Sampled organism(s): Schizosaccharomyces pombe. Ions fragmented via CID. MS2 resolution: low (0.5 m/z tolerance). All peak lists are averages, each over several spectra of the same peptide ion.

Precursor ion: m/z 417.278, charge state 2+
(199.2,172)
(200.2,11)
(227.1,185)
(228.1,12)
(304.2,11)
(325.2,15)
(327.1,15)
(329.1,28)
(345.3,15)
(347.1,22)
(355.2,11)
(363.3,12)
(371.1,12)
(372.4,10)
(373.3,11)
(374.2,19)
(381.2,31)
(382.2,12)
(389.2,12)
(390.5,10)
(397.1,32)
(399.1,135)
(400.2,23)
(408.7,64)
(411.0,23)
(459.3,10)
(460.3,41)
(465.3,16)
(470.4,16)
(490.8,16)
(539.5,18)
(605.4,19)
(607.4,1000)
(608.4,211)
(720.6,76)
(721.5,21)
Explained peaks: 607.4 is y(5); 608.4 is y(5) iso1; 227.1 is b(2); 199.2 is a(2); 460.3 is y(4); 329.1 is y(3)-H2O; 347.1 is y(3)
ID: ILFLSIK (toss-up, 50%); alternatively LIFLSIK (toss-up, 50%)
The I/L forms fit the peaks equally well.